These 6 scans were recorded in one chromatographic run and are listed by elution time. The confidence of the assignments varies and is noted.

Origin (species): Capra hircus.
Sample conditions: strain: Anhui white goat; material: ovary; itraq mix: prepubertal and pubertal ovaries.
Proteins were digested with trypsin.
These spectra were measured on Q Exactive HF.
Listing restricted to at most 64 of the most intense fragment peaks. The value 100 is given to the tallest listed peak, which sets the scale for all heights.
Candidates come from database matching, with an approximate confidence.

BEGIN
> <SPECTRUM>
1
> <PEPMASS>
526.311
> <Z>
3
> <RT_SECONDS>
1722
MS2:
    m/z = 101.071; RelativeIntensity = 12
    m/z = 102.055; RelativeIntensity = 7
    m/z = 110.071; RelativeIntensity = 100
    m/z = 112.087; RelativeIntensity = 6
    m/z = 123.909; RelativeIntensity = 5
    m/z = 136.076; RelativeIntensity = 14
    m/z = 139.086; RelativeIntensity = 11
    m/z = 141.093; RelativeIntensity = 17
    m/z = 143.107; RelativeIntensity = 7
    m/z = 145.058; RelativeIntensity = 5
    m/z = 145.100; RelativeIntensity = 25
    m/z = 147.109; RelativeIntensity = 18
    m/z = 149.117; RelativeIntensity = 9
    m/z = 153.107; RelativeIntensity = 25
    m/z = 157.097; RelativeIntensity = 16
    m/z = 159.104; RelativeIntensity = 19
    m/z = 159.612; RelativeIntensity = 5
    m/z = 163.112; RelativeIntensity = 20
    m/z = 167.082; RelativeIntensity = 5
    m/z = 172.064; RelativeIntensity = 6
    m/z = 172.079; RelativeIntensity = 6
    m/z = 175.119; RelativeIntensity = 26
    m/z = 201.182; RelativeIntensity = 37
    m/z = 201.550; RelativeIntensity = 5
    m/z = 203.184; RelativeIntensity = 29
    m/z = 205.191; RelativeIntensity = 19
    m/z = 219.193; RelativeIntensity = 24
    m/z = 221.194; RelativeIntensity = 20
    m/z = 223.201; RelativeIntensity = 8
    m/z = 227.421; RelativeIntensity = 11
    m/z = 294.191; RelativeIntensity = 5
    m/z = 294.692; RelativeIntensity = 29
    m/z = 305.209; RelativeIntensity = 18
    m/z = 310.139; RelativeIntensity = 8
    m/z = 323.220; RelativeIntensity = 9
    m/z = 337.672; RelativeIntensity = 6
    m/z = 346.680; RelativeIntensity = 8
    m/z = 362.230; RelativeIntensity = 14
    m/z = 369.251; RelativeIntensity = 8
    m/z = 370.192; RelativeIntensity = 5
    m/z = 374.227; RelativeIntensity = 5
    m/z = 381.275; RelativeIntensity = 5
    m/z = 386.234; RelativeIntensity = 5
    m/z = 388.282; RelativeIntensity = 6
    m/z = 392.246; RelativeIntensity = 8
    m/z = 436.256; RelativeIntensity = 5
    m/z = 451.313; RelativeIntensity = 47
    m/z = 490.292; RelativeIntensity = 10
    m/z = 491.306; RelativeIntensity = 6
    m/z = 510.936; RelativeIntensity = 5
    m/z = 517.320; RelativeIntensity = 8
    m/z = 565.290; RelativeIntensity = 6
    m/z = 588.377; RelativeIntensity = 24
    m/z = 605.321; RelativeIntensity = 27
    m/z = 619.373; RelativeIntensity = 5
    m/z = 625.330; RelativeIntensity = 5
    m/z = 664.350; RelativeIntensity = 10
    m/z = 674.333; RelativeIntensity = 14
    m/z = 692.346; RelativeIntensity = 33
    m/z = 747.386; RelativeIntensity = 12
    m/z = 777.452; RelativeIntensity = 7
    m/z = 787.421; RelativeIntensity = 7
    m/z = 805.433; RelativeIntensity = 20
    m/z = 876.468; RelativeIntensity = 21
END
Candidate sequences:
1) (+304.21)-GQN(+0.98)SLALHK(+304.21)	0.99
Modified residues: an iTRAQ 8-plex tag on the N-terminus, deamidation on N3 and an iTRAQ 8-plex tag on K9 | Explained intensity: 42% | Protein's organism: Capra hircus
Fragment ions: Imm-Q 101.071; Imm-H 110.071; y2++ 294.692; intact tag 305.209; b1+ 362.230; y1+ 451.313; b2+ 490.292; y2+ 588.377; b3+ 605.321; a4+ 664.350; b4-H2O+ 674.333; b4+ 692.346; b5-H2O+ 787.421; b5+ 805.433; b6+ 876.468

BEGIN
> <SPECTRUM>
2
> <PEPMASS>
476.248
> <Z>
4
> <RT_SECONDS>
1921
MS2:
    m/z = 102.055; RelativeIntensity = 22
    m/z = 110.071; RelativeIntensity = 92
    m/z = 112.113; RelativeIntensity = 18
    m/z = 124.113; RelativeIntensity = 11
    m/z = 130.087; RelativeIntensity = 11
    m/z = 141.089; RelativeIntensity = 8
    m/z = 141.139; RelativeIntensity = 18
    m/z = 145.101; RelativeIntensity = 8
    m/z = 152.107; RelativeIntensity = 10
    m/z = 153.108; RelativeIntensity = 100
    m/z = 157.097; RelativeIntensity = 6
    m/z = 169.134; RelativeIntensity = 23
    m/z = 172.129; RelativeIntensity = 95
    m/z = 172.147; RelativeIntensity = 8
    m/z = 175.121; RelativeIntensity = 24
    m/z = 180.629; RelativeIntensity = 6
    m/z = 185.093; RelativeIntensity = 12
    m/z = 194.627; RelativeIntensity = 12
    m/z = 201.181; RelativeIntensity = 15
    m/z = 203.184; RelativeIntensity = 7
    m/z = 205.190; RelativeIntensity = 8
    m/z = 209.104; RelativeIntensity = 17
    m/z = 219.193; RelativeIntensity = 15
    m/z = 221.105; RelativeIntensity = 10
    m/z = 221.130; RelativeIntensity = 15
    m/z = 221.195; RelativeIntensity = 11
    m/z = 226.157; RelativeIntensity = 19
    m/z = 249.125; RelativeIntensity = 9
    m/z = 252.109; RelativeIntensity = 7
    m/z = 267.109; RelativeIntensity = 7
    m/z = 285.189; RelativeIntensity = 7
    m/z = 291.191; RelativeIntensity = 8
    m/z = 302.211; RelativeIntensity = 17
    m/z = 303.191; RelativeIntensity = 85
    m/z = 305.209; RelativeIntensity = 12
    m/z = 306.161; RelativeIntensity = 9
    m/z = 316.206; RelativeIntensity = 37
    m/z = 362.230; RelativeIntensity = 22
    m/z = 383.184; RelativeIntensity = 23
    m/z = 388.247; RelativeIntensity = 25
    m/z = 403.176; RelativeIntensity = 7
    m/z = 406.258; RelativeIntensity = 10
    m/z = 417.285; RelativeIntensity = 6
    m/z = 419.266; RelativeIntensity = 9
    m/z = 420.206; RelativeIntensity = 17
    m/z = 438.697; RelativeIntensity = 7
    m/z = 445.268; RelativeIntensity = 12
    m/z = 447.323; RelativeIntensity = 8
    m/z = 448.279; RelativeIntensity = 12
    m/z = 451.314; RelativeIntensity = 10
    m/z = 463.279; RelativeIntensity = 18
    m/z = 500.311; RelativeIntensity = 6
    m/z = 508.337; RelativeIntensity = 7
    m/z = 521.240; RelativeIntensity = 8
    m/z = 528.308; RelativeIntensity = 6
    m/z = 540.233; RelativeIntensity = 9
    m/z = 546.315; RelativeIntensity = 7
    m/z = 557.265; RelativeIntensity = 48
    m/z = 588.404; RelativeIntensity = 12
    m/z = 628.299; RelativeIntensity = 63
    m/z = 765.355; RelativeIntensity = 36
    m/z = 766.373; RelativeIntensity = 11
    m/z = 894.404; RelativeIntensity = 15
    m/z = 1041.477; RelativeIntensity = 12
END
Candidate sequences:
1) (+304.21)-TGT(-18.01)ITTFEHAHNMR	0.65
2) (+304.21)-T(-18.01)GTITTFEHAHNMR	0.15
These differ only in where the modification sits.
Fragment ions (best match): Imm-E 102.055; Imm-H 110.071; y1+ 175.121; y2+ 306.161; y6++ 383.184; y3-NH3+ 403.176; b1+ 406.258; y3+ 420.206; y7-H2O++ 438.697; b2-H2O+ 445.268; b2+ 463.279; y8++ 521.240; b3-H2O+ 528.308; y4-NH3+ 540.233; b3+ 546.315; y4+ 557.265; y5+ 628.299; y6+ 765.355; y7+ 894.404; y8+ 1041.477

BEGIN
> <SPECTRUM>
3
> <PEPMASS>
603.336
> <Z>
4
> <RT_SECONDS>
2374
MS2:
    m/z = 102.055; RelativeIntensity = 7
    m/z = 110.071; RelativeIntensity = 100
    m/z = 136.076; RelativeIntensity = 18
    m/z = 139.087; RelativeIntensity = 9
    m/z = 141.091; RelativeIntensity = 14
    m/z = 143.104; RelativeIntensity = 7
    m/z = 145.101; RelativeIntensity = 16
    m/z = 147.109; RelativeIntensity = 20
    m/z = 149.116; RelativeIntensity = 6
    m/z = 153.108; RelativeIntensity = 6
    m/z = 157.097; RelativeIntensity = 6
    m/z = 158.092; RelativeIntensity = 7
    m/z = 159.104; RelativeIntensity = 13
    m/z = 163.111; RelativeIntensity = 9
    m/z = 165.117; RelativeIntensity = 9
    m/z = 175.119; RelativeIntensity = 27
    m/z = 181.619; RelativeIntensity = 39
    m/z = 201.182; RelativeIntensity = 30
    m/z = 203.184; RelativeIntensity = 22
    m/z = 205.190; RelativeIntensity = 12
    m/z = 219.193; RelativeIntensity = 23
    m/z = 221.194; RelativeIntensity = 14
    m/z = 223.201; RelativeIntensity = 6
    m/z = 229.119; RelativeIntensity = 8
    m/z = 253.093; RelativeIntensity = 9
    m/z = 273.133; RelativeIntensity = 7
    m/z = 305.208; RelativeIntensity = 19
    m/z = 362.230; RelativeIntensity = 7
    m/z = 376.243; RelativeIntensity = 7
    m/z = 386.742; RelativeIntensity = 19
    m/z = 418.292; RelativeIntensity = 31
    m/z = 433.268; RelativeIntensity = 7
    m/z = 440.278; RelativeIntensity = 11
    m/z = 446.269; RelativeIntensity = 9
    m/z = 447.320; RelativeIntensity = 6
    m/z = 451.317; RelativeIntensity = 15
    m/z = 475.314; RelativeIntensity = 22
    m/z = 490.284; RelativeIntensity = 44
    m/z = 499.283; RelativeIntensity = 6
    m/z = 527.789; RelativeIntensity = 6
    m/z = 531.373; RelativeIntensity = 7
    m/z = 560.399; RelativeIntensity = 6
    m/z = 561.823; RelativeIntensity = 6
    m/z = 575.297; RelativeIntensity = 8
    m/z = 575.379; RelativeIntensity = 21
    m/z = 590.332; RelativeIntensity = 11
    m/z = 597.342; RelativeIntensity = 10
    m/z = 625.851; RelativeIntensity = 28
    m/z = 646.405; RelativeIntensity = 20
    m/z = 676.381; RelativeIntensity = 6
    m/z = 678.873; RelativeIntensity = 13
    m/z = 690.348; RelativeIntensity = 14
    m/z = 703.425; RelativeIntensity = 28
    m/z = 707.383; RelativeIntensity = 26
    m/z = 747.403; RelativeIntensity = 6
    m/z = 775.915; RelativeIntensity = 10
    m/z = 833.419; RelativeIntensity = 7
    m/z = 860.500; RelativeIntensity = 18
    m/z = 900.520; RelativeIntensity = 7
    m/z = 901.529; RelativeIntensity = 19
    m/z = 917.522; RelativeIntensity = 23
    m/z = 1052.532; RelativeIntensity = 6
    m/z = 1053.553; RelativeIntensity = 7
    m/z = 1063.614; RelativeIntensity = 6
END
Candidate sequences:
1) (+304.21)-LIDVD(+57.02)HYAK(+304.21)DEVATR	0.25
2) (+304.21)-LIDVDH(+57.02)YAK(+304.21)DEVATR	0.15
3) (+304.21)-LIDVDHYAK(+304.21)D(+57.02)EVATR	0.10
4) (+304.21)-LIDVDHYAK(+304.21)DE(+57.02)VATR	0.10
These differ only in where the modification sits.
Fragment ions (best match): Imm-E 102.055; Imm-H 110.071; Imm-Y 136.076; y1-NH3+ 158.092; y1+ 175.119; b1+ 418.292; y4+ 446.269; b6++ 527.789; b2+ 531.373; y7++ 561.823; y8++ 597.342; b3+ 646.405; y9++ 678.873; y6+ 690.348; y10++ 747.403; y11++ 833.419; b5+ 917.522

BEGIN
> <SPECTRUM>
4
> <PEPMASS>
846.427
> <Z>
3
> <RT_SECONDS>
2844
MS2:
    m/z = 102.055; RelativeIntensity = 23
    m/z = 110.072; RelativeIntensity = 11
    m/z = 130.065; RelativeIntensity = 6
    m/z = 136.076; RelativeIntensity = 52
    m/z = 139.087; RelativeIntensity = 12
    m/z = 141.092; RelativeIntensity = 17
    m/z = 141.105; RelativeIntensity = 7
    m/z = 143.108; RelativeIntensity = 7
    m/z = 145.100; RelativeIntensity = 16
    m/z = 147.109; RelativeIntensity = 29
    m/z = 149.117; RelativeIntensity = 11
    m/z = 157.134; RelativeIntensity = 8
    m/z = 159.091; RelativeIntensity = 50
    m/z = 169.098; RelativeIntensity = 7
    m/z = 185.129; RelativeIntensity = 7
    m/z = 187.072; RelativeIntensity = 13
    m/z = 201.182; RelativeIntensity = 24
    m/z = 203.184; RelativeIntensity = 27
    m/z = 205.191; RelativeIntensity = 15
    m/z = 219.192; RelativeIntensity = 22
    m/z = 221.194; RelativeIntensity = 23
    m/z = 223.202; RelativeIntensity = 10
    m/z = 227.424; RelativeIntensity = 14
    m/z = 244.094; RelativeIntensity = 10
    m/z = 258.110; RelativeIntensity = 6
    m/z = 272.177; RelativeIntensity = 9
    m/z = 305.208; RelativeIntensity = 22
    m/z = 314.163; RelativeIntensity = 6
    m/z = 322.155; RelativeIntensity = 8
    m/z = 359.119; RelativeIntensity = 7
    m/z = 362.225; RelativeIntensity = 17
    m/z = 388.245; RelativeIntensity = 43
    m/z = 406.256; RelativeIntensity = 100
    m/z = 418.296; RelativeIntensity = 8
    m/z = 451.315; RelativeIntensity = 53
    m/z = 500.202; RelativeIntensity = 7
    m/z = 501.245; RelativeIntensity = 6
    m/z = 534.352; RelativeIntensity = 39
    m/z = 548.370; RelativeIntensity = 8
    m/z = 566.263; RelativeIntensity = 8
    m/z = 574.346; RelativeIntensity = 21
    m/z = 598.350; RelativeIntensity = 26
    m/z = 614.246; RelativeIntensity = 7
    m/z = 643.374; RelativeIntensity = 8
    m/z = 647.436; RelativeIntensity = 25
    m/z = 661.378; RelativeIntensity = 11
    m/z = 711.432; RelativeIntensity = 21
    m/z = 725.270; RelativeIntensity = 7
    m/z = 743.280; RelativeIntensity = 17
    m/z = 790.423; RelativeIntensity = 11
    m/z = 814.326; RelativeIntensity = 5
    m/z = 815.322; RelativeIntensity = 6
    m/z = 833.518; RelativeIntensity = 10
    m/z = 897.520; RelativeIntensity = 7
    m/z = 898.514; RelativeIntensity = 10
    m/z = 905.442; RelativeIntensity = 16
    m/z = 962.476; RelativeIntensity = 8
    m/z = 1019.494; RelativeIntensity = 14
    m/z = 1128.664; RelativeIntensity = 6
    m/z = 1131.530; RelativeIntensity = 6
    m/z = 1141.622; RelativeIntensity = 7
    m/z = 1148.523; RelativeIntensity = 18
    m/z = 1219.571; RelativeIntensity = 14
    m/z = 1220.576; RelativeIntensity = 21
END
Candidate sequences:
1) (+304.21)-TPASEDGGEALGSYWLM(+15.99)K(+304.21) via the M+1 peak	0.99
Modified residues: an iTRAQ 8-plex tag on the N-terminus, oxidation on M17 and an iTRAQ 8-plex tag on K18 | Explained intensity: 57%
Fragment ions: Imm-E 102.055; Imm-Y 136.076; internal AL-CO 157.134; Imm-W 159.091; internal PA 169.098; internal AL 185.129; internal GE 187.072; intact tag 305.208; internal EDGG 359.119; b1+ 406.256; y1+ 451.315; y2-CH4SO+ 534.352; b3+ 574.346; y2+ 598.350; b4-H2O+ 643.374; y3-CH4SO+ 647.436; b4+ 661.378; y3+ 711.432; b5+ 790.423; y4-CH4SO+ 833.518; y4+ 897.520; b6+ 905.442; b7+ 962.476; b8+ 1019.494; b9+ 1148.523; b10+ 1219.571; b10+ 13C 1220.576

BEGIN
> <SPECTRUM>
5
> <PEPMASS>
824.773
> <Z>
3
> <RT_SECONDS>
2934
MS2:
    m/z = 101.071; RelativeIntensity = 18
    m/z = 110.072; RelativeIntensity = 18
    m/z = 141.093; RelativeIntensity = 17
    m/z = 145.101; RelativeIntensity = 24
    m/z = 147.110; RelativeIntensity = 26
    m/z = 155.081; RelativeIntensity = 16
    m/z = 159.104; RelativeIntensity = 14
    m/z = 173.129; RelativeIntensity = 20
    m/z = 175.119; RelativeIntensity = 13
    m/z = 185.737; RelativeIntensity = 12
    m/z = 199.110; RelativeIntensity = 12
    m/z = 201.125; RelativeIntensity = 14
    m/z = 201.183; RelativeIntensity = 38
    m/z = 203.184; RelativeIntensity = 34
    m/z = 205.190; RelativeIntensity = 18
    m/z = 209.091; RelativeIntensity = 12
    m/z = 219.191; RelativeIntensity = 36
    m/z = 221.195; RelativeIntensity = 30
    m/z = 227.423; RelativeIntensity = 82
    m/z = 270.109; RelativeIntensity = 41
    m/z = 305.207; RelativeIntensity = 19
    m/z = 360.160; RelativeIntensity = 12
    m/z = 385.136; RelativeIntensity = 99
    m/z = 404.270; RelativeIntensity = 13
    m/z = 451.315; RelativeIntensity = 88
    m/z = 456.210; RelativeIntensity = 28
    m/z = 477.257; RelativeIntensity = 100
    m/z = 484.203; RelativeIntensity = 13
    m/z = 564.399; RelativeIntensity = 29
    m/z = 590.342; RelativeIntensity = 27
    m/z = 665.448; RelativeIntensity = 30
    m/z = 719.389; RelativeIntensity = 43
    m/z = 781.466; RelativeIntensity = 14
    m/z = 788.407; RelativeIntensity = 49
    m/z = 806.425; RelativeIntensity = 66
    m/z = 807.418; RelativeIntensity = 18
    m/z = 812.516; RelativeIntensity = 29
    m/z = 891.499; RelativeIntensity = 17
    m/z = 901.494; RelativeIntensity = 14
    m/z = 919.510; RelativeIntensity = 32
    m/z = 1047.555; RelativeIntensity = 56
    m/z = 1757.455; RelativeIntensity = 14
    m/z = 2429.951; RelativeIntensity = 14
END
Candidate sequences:
1) (+304.21)-GDLESLQPGDDVEFTIK(+304.21) via the M+1 peak	0.99
Modified residues: an iTRAQ 8-plex tag on the N-terminus and an iTRAQ 8-plex tag on K17 | Explained intensity: 58%
Fragment ions: Imm-Q 101.071; internal PG 155.081; internal PGD 270.109; internal PGDD 385.136; y1+ 451.315; b2+ 477.257; internal PGDDV 484.203; y2+ 564.399; b3+ 590.342; y3+ 665.448; b4+ 719.389; b5-H2O+ 788.407; b5+ 806.425; y4+ 812.516; a6+ 891.499; b6-H2O+ 901.494; b6+ 919.510; b7+ 1047.555

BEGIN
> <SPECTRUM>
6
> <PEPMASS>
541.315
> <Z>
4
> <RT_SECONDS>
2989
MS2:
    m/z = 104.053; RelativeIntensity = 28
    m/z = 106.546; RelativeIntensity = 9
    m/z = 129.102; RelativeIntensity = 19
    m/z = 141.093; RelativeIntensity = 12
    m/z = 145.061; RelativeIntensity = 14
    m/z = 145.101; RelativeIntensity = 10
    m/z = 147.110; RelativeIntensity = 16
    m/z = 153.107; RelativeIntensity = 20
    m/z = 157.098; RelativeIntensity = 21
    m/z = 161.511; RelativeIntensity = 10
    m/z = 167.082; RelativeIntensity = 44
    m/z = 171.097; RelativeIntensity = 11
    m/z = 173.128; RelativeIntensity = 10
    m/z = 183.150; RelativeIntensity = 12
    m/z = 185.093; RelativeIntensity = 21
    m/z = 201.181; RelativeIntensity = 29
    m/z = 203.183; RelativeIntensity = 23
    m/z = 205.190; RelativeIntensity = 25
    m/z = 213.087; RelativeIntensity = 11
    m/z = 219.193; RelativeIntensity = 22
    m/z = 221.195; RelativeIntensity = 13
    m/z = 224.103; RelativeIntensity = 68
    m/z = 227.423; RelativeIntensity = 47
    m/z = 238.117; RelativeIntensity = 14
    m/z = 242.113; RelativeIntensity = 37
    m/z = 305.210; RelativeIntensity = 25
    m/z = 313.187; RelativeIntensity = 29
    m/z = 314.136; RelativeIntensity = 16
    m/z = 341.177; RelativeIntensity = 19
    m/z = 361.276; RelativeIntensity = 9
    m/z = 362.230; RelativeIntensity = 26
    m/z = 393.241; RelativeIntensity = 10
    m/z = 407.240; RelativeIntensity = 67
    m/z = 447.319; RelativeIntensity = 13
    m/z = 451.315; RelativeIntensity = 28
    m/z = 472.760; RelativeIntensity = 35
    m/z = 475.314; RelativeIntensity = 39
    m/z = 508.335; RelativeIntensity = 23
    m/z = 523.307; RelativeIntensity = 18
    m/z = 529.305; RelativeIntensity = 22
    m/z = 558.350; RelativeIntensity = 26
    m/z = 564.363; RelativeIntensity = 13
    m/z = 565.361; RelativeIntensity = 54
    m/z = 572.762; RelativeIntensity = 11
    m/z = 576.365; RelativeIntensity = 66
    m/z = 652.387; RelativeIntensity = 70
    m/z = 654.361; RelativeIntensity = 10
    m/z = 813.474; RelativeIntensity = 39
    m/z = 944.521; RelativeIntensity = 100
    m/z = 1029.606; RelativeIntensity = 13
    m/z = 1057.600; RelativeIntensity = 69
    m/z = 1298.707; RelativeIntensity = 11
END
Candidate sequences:
1) (+304.21)-GLTPT(-18.01)GMLPSGVLSGGK(+304.21)	0.80
2) (+304.21)-GLT(-18.01)PTGMLPSGVLSGGK(+304.21)	0.05
These differ only in where the modification sits.
Fragment ions (best match): Imm-M 104.053; internal GV-CO 129.102; internal SG 145.061; internal GV 157.098; internal PS-H2O 167.082; internal PS 185.093; internal PSG-H2O 224.103; internal PT(-18.01)G 238.117; internal PSG 242.113; intact tag 305.210; b1+ 362.230; a2+ 447.319; y1+ 451.315; b2+ 475.314; y2+ 508.335; b3-H2O+ 558.350; y3+ 565.361; b3+ 576.365; y4+ 652.387; b6+ 813.474; b7+ 944.521; a8+ 1029.606; b8+ 1057.600; b11+ 1298.707